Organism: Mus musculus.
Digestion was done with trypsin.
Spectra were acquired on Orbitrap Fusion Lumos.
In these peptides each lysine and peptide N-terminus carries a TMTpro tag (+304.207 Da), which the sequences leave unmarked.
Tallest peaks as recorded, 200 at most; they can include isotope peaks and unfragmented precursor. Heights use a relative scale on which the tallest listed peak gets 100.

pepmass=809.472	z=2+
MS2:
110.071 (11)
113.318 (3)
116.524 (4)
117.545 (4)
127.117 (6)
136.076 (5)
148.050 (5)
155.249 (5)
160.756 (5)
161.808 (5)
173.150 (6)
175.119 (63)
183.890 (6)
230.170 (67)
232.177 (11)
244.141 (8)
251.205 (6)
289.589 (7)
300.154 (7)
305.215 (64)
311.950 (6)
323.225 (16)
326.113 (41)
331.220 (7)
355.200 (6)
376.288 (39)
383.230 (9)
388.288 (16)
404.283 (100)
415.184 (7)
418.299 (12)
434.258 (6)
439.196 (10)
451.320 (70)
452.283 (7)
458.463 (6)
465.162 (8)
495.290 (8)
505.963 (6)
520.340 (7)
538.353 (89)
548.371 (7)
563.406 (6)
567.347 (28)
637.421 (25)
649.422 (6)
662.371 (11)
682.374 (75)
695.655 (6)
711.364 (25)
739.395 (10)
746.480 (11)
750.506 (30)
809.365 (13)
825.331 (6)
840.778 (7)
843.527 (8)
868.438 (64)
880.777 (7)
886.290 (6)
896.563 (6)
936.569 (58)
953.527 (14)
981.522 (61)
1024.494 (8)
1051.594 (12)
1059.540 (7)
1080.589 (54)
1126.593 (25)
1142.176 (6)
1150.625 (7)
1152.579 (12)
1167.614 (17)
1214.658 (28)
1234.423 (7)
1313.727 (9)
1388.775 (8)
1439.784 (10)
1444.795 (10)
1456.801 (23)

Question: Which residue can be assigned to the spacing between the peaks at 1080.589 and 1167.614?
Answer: gap=87.025; residue=serine (S); residue mass=87.032

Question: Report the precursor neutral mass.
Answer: 1616.929 Da; that is (m/z − 1.00728) times 2.

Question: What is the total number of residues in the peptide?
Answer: The peptide has 9 residues.

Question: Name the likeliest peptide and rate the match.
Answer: {"VYDGELVSK": 0.99}

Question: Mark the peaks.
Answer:
ion	m/z
immonium Y	136.076
internal-GEL	300.154
cleaved tag	305.215
a1	376.288
b1	404.283
internal-DGEL	415.184
y1	451.320
internal-YDGE	465.162
y2-H2O	520.340
y2	538.353
b2	567.347
y3	637.421
b3	682.374
b4	739.395
y4	750.506
b5	868.438
y6	936.569
a6	953.527
b6	981.522
y7	1051.594
b7	1080.589
b8	1167.614
y8	1214.658

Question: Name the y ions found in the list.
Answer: y1, y2, y3, y4, y6, y7 and y8.

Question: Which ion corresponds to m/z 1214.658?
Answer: The peak at m/z 1214.658 belongs to y8, i.e. the last 8 residues (YDGELVSK), charge 1+.